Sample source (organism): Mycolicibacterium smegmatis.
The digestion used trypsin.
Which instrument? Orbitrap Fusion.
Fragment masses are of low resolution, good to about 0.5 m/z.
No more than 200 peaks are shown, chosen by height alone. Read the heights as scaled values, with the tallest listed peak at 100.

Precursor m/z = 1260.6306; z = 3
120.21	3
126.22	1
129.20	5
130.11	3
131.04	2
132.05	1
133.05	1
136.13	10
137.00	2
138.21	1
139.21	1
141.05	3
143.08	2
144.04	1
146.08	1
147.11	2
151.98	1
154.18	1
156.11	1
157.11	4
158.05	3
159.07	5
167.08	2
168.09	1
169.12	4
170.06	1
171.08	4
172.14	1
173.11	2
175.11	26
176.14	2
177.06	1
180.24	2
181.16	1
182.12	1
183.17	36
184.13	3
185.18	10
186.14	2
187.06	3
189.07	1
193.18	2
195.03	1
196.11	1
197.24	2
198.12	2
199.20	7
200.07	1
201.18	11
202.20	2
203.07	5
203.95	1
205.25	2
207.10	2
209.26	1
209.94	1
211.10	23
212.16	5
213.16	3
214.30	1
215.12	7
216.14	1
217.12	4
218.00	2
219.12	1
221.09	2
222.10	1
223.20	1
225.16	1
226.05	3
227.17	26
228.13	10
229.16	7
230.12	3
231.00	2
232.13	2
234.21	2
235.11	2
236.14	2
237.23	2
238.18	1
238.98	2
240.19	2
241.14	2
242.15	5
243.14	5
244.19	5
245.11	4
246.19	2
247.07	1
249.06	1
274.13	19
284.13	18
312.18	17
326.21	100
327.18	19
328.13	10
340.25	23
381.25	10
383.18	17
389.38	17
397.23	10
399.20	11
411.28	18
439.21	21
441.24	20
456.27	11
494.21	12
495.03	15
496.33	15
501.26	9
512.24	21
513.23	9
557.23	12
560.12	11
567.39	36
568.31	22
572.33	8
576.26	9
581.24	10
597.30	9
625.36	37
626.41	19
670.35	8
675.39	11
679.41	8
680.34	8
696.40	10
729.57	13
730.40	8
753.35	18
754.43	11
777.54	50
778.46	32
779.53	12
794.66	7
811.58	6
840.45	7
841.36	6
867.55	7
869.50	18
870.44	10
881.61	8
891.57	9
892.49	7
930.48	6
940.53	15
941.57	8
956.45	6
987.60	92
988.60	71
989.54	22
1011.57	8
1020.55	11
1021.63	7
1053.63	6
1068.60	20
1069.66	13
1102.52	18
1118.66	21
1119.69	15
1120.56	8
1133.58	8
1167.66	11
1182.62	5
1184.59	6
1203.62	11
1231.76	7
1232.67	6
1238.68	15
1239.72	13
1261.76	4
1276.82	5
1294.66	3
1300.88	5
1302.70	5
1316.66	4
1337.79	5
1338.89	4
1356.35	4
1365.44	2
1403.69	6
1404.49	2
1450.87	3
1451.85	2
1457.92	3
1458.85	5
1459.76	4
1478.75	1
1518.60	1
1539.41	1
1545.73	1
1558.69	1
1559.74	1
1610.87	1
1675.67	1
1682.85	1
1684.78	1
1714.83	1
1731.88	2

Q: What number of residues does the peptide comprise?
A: The peptide is 36 residues long.

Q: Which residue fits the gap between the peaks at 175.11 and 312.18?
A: Gap: 137.07 | Match: histidine (H) | Residue mass: 137.06

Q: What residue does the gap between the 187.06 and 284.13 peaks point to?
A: The residue mass of proline (P) is 97.05, which matches the gap of 97.07.

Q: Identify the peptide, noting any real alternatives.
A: ADPLDLQGAGDQGLM[+15.9949]FGYAIGDTPELMPLPIALAHR
How sure: 99%

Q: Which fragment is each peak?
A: 175.11 -> y(1), 312.18 -> y(2), 383.18 -> y(3), 496.33 -> y(4), 567.39 -> y(5), 777.54 -> y(7), 389.38 -> y(7)++, 987.60 -> y(9), 1118.66 -> y(10), 560.12 -> y(10)++, 1231.76 -> y(11), 1457.92 -> y(13), 729.57 -> y(13)++, 187.06 -> b(2), 284.13 -> b(3), 397.23 -> b(4), 512.24 -> b(5), 625.36 -> b(6), 753.35 -> b(7), 441.24 -> b(9)++, 1053.63 -> b(11), 1238.68 -> b(13), 169.12 -> b(2)-H2O, 494.21 -> b(5)-H2O, 1102.52 -> b(22)-H2O++, 159.07 -> a(2), 597.30 -> a(6), 120.21 -> imm. F, 136.13 -> imm. Y, 513.23 -> b(5) iso1, 626.41 -> b(6) iso1, 754.43 -> b(7) iso1, 778.46 -> y(7) iso1, 988.60 -> y(9) iso1, 1119.69 -> y(10) iso1, 1232.67 -> y(11) iso1, 1239.72 -> b(13) iso1